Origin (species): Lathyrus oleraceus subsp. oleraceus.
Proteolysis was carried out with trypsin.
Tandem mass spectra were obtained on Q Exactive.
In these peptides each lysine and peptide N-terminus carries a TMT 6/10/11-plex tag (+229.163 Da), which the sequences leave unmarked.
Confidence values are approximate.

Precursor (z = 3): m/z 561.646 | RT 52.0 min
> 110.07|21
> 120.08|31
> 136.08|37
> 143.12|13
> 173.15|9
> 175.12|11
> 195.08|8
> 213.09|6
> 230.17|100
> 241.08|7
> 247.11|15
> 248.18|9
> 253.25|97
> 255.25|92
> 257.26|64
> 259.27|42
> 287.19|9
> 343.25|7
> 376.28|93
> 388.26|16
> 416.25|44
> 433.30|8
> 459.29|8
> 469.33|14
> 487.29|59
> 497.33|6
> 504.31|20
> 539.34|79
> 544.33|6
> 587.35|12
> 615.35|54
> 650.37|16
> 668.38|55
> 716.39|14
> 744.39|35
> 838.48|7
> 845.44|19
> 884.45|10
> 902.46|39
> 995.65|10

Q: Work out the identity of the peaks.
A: 136.08 Y immonium, 230.17 tag ion, 376.28 y1, 388.26 a1, 416.25 b1, 459.29 a2, 487.29 b2, 539.34 y2, 587.35 a3, 615.35 b3, 650.37 y3-H2O, 668.38 y3, 716.39 a4, 744.39 b4, 838.48 y5, 845.44 b5, 884.45 b6-H2O, 902.46 b6

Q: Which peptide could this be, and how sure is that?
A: WAQETGIEYK
Match confidence: 0.99

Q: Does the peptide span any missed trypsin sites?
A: There are none.

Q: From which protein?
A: Long chain acyl-CoA synthetase 8 (KIW84_053074, A0A9D4WRR2, Pisum sativum), residues 642 to 651.

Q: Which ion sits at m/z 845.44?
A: Ion: b5. m/z: 845.44. Corresponds to the first 5 residues (WAQET), charge 1+.

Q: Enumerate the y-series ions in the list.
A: y1, y2, y3 and y5.